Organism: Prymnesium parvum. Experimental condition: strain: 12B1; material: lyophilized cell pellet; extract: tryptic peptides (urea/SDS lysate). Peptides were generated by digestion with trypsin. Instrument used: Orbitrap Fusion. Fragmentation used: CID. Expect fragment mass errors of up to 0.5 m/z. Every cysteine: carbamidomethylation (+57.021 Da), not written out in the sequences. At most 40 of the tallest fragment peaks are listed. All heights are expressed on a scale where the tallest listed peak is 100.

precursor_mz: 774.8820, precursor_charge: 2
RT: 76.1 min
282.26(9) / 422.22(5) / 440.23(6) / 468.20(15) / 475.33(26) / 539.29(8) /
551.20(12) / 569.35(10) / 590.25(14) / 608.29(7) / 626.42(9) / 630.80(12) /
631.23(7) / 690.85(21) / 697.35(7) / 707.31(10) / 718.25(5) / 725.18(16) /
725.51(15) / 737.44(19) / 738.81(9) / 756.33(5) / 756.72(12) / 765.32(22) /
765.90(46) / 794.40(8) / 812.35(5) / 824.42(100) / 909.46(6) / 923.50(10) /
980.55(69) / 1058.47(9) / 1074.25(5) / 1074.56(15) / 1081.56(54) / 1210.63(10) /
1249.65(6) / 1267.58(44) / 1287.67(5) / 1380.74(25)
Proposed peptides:
  PAIGETGVSFDNVSR (confidence 99%)
Modifications: none
Chemical formula: C66H105N19O24
Precursor error: -5.5 ppm
Share of listed intensity explained: 82%
Cleavages seen: 11 of 14
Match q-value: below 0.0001
From protein: Uncharacterized protein (AB1Y20_014577, A0AB34IEK0)
Location: 2-16
Protein's organism: Prymnesium parvum
Neutral mass: 1547.749 Da
Marked peaks: y4 475.33; y5 +D 590.25; y6 +F 737.44; y7 +S 824.42; y8 +V 923.50; y9 +G 980.55; y10 +T 1081.56; y11 +E 1210.63; y12 +G 1267.58; y13 +I 1380.74; y13²⁺ 690.85; b3 +PAI 282.26; b5 +GE 468.20; b6 +T 569.35; b7 +G 626.42; b8 +V 725.51; b9 +S 812.35; b11 +FD 1074.56; b13 +NV 1287.67; y12-H2O 1249.65; b6-H2O 551.20; b7-H2O 608.29; b9-H2O 794.40; a5 440.23; a8 697.35; prec-H2O²⁺ 765.90